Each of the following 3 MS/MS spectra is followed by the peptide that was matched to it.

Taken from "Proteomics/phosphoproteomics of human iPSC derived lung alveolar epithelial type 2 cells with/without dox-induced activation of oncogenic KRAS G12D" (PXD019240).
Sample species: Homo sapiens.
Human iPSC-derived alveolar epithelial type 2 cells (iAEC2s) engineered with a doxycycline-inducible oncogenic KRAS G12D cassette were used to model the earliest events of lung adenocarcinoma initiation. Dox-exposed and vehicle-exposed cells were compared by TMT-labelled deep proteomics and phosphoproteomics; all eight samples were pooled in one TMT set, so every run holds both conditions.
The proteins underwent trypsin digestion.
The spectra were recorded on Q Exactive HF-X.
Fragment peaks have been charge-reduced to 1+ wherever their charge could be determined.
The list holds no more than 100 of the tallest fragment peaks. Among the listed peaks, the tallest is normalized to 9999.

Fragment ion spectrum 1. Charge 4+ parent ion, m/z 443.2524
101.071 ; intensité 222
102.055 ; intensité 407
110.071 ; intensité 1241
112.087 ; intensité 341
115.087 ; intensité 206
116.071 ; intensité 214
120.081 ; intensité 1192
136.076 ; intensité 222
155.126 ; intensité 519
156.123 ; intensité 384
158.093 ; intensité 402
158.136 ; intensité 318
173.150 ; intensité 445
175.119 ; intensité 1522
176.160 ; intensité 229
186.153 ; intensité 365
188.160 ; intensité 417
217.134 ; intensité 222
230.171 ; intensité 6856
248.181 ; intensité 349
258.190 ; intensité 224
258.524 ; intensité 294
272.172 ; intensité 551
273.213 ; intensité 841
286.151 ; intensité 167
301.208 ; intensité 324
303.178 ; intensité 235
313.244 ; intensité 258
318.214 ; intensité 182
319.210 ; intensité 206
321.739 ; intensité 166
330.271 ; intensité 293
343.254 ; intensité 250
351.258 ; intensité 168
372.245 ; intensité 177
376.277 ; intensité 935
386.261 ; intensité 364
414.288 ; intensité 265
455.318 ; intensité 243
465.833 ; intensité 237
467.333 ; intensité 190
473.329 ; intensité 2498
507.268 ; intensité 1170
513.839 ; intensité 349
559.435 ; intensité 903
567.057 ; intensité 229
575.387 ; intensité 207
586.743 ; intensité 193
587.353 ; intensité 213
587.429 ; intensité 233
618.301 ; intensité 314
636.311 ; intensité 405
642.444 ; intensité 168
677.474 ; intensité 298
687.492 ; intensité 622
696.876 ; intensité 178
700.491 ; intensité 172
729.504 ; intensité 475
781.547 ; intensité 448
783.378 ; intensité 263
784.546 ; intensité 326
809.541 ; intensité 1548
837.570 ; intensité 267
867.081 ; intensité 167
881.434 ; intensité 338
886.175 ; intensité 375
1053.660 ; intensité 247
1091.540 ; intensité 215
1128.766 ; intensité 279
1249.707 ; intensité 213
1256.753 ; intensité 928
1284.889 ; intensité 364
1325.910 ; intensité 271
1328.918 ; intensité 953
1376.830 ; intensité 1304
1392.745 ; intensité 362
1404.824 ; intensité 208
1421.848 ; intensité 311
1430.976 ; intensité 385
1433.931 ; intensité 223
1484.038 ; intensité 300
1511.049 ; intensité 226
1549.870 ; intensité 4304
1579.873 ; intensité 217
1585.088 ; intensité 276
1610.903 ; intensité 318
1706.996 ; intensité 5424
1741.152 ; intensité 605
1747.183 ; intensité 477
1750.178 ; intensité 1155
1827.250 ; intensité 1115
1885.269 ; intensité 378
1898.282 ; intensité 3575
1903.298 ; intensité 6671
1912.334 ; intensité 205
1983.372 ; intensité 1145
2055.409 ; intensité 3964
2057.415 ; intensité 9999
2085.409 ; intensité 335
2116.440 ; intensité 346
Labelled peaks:
175.119 → y1 +R
303.178 → y2 +Q
507.268 → y4 +GF
636.311 → y5 +E
783.378 → y6 +F
587.429 → b1 +[TMT6plex]-K[TMT6plex]
158.093 → y1-NH3
286.151 → y2-NH3
618.301 → y5-H2O
1256.753 → b7-CH4SO
559.435 → a1
101.071 → immonium Q
102.055 → immonium E
112.087 → immonium R-NH3
120.081 → immonium F
230.171 → whole tag
Rank 1: [TMT6plex]-K[TMT6plex]M[Oxidation]RPFEGFQR (good, 90%)
Matched intensity: 19%; Protein: Heterogeneous nuclear ribonucleoprotein U-like protein 1 (HNRNPUL1, Q9BUJ2); Protein positions: 517-526; Species: Homo sapiens

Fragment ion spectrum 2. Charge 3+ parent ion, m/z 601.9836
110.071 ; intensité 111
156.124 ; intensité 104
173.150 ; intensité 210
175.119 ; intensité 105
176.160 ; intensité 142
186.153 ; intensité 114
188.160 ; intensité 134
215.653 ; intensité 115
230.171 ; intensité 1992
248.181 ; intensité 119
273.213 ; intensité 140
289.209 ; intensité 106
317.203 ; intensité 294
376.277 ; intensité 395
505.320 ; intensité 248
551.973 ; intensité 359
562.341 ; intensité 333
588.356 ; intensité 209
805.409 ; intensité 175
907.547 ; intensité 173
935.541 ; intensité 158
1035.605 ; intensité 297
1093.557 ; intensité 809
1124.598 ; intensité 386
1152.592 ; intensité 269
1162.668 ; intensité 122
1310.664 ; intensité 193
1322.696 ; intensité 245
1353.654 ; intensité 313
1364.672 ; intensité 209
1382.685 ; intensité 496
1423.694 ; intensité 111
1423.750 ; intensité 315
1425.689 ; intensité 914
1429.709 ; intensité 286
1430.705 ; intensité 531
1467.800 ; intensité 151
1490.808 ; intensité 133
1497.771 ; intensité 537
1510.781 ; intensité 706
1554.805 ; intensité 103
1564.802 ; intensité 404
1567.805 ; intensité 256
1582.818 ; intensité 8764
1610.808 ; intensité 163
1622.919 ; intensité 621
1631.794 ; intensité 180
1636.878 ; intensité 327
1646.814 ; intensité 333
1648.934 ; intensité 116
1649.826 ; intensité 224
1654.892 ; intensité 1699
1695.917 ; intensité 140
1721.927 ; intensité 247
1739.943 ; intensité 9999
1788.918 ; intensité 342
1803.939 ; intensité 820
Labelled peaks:
376.277 → y1 +K[TMT6plex]
505.320 → y2 +E
317.203 → b1 +[TMT6plex]-S
935.541 → b4 +TC[Carbamidomethyl]K[TMT6plex]
1152.592 → b6 +GC[Carbamidomethyl]
588.356 → y3-CH4SO
805.409 → y5-CH4SO
1162.668 → y6-CH4SO
1322.696 → y7-CH4SO
1423.750 → y8-CH4SO
1364.672 → b8-CH4SO
289.209 → a1
907.547 → a4
1124.598 → a6
1803.939 → prec
230.171 → whole tag
Rank 1: [TMT6plex]-STC[Carbamidomethyl]K[TMT6plex]GC[Carbamidomethyl]M[Oxidation]EK[TMT6plex] (good, 90%)
Matched intensity: 16%; Protein: Poly [ADP-ribose] polymerase 1 (PARP1, P09874); Protein positions: 123-131; Species: Homo sapiens

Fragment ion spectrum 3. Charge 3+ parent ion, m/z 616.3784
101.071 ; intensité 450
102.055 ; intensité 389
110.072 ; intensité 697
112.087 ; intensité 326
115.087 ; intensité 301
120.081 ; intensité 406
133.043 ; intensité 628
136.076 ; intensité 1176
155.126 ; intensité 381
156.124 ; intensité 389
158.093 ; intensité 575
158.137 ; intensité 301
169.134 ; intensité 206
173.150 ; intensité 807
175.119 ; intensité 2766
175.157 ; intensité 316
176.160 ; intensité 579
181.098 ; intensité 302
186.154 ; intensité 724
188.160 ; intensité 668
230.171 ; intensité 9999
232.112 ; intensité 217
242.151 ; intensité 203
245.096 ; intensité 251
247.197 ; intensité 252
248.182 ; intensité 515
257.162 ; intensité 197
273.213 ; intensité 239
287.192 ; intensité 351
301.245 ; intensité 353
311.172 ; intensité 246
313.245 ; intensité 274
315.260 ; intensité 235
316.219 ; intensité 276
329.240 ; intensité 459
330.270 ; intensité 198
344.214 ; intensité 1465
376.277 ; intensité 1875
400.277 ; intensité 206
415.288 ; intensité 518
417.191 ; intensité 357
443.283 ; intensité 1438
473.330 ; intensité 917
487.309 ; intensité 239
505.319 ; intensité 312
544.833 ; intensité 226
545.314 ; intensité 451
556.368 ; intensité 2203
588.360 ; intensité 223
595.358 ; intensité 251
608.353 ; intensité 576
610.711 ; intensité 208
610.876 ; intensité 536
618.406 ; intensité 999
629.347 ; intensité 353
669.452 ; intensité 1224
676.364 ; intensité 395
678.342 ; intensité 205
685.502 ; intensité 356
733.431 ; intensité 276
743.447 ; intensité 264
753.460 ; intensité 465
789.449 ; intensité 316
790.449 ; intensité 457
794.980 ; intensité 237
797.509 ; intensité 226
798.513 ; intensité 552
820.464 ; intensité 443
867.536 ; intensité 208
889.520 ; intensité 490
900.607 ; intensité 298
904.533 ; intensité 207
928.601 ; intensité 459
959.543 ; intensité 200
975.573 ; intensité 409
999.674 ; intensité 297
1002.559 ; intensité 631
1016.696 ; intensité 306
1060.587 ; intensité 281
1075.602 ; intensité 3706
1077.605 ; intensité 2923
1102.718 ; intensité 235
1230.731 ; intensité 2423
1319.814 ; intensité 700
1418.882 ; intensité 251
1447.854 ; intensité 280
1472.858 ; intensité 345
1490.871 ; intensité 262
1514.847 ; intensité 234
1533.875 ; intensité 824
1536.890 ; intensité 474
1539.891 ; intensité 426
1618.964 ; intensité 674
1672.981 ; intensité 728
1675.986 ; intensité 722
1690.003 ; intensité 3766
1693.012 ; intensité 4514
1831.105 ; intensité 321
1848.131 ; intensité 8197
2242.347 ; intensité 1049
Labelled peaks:
376.277 → y1 +K[TMT6plex]
505.319 → y2 +E
618.406 → y3 +L
733.431 → y4 +D
820.464 → y5 +S
1447.854 → y9
287.192 → b1 +[TMT6plex]-G
400.277 → b2 +L
928.601 → b5 +NGK[TMT6plex]
487.309 → y2-H2O
900.607 → a5
102.055 → immonium E
230.171 → whole tag
Rank 1: [TMT6plex]-GLNGK[TMT6plex]VSDLEK[TMT6plex] (good, 90%)
Matched intensity: 20%; Protein: Spectrin alpha chain, non-erythrocytic 1 (SPTAN1, Q13813); Protein positions: 1953-1963; Species: Homo sapiens